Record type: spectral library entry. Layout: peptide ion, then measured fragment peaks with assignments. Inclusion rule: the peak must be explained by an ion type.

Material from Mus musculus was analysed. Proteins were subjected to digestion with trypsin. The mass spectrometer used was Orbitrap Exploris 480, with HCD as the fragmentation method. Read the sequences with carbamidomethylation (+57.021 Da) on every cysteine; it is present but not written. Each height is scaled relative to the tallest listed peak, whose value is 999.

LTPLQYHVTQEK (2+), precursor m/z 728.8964
110.071 23 immonium H
129.102 102 y1-18
130.086 36 y1-17
136.076 24 immonium Y
147.113 87 y1
183.149 116 int. PL-28
187.144 163 a2
197.128 27 b2-18
211.144 82 int. PL
214.155 60 int. LQ-28
215.138 112 b2
242.150 37 int. LQ
258.146 27 y2-18
276.157 44 y2
294.181 32 b3-18
339.203 107 int. PLQ
386.203 15 y3-18
404.217 17 y3
502.266 24 int. PLQY
505.261 105 y4
507.756 29 y8-18(2+)
508.246 45 y8-17(2+)
516.760 44 y8(2+)
573.299 59 y9(2+)
604.326 63 y5
612.821 23 y10-18(2+)
613.315 86 y10-17(2+)
621.828 999 y10(2+)
639.323 44 int. PLQYH
672.352 95 y11(2+)
698.378 17 b6-18
719.882 166 p-18(2+)
720.381 238 p-17(2+)
738.394 59 int. PLQYHV
741.389 128 y6
904.452 186 y7
952.518 20 b8
1014.501 15 y8-18
1015.482 45 y8-17
1032.514 145 y8
1145.589 77 y9
1242.648 236 y10
Estimated confidence: 0.99

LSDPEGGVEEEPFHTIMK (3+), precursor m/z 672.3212
110.071 199 immonium H
120.081 68 immonium F
129.102 261 y1-18
130.086 98 y1-17
147.113 230 y1
173.128 355 a2
183.113 134 b2-18
185.092 116 int. DP-28
199.108 185 int. PE-28
201.124 270 b2
213.087 119 int. DP
227.103 245 int. PE
278.154 152 y2
284.125 84 int. PEG
298.140 312 b3-18
316.151 183 b3
342.129 59 int. DPE
391.238 76 y3
437.236 143 y7(2+)
437.739 144 y7(2+) 13C
440.215 100 int. PEGGV
492.285 98 y4
492.755 68 y8-18(2+)
567.272 373 y15(3+)
605.616 65 y16(3+)
621.790 55 y10-18(2+)
629.342 130 y5
630.800 87 y10(2+)
708.854 61 y12(2+)
709.350 91 y12(2+) 13C
728.352 69 y13-18(2+)
737.353 406 y13(2+)
755.365 65 b8
776.411 56 y6
792.877 58 y14-18(2+)
793.372 87 y14-17(2+)
801.881 149 y14(2+)
841.388 150 y15-18(2+)
850.405 999 y15(2+)
873.465 579 y7
907.923 164 y16(2+)
908.426 235 y16(2+) 13C
951.437 116 y17(2+)
951.937 157 y17(2+) 13C
1002.495 166 y8
1131.561 164 y9
1242.584 67 y10-18
1260.596 284 y10
1359.661 80 y11
1416.685 80 y12
1473.696 181 y13
Estimated confidence: 0.99

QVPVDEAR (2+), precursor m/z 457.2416
169.134 87 int. VP-28
175.119 68 y1
197.128 37 int. VP
200.139 438 a2
210.124 104 b2-18
211.108 31 b2-17
228.135 106 b2
246.157 96 y2
343.677 346 y6(2+)
358.172 15 y3-17
375.199 71 y3
441.198 14 int. PVDE
448.232 60 p-18(2+)
490.226 142 y4
521.270 13 b5-18
589.295 88 y5
669.324 23 y6-17
686.347 999 y6
Estimated confidence: 0.99

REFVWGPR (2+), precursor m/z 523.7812
120.081 632 immonium F
158.092 117 y1-17
159.092 113 immonium W
175.119 397 y1
255.146 200 y2-17
312.166 217 y3-17
372.695 85 y6-17(2+)
498.247 78 y4-17
515.267 999 y4
532.284 138 b4
597.310 114 y5-17
614.342 58 y5
690.370 64 a5
718.366 202 b5
744.388 137 y6-17
761.402 152 y6
775.388 287 b6
872.448 111 b7
890.448 262 y7
Estimated confidence: 0.99